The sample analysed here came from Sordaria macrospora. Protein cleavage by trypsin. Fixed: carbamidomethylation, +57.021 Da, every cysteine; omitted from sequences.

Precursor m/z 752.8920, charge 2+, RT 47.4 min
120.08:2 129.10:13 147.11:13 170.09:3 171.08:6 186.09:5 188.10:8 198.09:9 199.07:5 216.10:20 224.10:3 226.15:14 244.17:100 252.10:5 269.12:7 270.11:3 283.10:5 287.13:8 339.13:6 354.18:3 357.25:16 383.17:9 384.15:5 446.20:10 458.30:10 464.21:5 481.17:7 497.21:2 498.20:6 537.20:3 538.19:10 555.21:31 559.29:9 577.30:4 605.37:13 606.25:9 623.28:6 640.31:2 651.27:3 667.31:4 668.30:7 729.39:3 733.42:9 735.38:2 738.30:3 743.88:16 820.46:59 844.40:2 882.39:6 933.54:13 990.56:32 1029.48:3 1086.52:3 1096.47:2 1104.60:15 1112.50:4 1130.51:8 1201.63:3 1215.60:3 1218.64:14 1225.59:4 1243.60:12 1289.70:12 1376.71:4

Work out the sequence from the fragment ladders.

Converting the precursor at m/z 752.8920 (2+) to neutral mass gives 1503.769 Da.

The y series is read from the C-terminus and starts from water plus a proton (19.018):
y1 147.11: +128.09 = K
y2 244.17: +97.06 = P
y3 357.25: +113.08 = L/I
y4 458.30: +101.05 = T
y5 605.37: +147.07 = F
y6 733.42: +128.05 = Q
y7 820.46: +87.04 = S
y8 933.54: +113.08 = L/I
y9 990.56: +57.02 = G
y10 1104.60: +114.04 = N
y11 1218.64: +114.04 = N
y13 1376.71: +158.07 = a gap that could be A + S, or G + T
Gap between the last y ion and the whole peptide (MH+): 128.07 = Q

b-ion series, N-terminus onward, starting at 1.007 (a proton):
b2 216.10: +215.09 = a gap that could be N + T, or Q + S
b3 287.13: +71.03 = A

Given the precursor mass, the b ion at 216.10 and the y ion at 1376.71 break bonds that are 87.03 apart: S

The assignment is QSANNGISQFTLPK, and calculation gives its mass as 1503.768 Da. Telling L from I takes more than these masses.

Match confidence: high, 99%
Peaks accounted for:
244.17 → y2
820.46 → y7
990.56 → y9
555.21 → b6-NH3
216.10 → b2
743.88 → prec-H2O^2
357.25 → y3
1104.60 → y10
226.15 → y2-H2O
1218.64 → y11
147.11 → y1
933.54 → y8
129.10 → y1-H2O
605.37 → y5
1243.60 → b12-H2O
458.30 → y4
733.42 → y6
198.09 → b2-H2O
383.17 → b4-H2O
188.10 → a2
287.13 → b3
1130.51 → b11-H2O
668.30 → b7-NH3
269.12 → b3-H2O
498.20 → b5-NH3
384.15 → b4-NH3
186.09 → int(AN)
464.21 → int(SQFT)
199.07 → b2-NH3
1376.71 → y13
667.31 → b7-H2O
270.11 → b3-NH3
1201.63 → y11-NH3
120.08 → Imm-F
497.21 → b5-H2O